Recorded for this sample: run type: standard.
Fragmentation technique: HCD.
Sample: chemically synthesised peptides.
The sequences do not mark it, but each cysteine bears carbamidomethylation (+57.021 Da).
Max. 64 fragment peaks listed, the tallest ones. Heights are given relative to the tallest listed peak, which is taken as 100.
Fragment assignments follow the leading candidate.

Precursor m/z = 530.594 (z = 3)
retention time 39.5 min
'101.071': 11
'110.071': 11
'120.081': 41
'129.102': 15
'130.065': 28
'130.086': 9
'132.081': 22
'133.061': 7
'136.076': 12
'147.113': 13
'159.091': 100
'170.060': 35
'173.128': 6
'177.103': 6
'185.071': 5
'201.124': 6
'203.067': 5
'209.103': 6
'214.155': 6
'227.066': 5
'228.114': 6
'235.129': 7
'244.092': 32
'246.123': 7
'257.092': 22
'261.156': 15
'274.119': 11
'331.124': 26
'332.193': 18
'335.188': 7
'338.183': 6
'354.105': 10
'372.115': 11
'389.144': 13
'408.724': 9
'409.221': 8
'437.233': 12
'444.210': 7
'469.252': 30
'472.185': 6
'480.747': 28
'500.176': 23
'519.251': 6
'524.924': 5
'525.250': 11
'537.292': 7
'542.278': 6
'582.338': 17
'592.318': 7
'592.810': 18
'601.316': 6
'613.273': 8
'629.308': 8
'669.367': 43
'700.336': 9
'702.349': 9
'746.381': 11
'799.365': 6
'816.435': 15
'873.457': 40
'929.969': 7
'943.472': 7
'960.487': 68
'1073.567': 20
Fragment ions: imm. W (159.09), y9 (960.49), y6 (669.37), imm. F (120.08), y8 (873.46), DQ internal (244.09), y4 (469.25), y9^2 (480.75), SDQ internal (331.12), b4-NH3 (500.18), y10 (1073.57), y11-NH3^2 (592.81), y3 (332.19), y5 (582.34), y7 (816.44), y2 (261.16), y1-H2O (129.10), y1 (147.11), b3 (389.14), y8^2 (437.23), imm. H (110.07), imm. Q (101.07), b2 (274.12), y1-NH3 (130.09), y7^2 (408.72), y13^2 (702.35), SLHA internal (409.22), a2 (246.12), y9-NH3 (943.47), y11-H2O^2 (592.32), y6^2 (335.19), SDQL internal (444.21), y10^2 (537.29), y4^2 (235.13), LS internal (201.12), LS-CO internal (173.13), SLH internal (338.18), HA internal (209.10), y11^2 (601.32), SD internal (203.07), precursor-NH3^3 (524.92)
Possible peptides:
  WSDQLSGFSLHANK - 99%
Modified residues: none
Formula: C71H104N20O22
Calculated monoisotopic mass: 1588.7634 Da
Explained intensity: 75%
Neutral mass: 1588.760 Da
Stretches of unproven order: none